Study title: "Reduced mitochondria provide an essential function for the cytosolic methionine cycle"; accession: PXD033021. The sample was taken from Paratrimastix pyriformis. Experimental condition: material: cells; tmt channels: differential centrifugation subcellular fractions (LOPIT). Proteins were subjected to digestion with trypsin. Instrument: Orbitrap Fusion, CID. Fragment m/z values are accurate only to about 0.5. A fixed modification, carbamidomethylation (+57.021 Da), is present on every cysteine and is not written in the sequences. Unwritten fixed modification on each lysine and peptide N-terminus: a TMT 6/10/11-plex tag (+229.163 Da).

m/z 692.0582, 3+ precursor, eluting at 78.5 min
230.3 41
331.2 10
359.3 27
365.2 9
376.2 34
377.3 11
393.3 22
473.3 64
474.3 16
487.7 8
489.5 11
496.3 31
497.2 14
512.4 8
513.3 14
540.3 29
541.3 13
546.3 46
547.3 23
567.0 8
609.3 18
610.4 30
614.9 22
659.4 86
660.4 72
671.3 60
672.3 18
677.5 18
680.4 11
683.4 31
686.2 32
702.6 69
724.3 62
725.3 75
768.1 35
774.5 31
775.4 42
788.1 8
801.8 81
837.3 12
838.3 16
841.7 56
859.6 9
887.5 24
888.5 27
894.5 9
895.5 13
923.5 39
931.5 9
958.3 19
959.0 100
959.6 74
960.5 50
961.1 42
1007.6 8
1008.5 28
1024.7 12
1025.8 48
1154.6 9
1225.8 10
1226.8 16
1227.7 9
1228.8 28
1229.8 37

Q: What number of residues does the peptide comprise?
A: 13 amino acid residues.

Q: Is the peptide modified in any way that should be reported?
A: No, none to report.

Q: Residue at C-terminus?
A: The residue is lysine (K).

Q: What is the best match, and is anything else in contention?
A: YFMPSSGTSGKPK, very high, 99%

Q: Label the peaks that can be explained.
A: 376.2 -> y1, 473.3 -> y2, 887.5 -> y4, 487.7 -> y5++, 567.0 -> y7++, 610.4 -> y8++, 702.6 -> y10++, 768.1 -> y11++, 841.7 -> y12++, 393.3 -> b1, 540.3 -> b2, 671.3 -> b3, 801.8 -> b11++, 837.3 -> b5-H2O, 365.2 -> a1, 359.3 -> y1-NH3 or y6+++, 512.4 -> y11+++ or a2, 686.2 -> precursor-H2O+++, 377.3 -> y1 isotope, 474.3 -> y2 isotope, 541.3 -> b2 isotope, 672.3 -> b3 isotope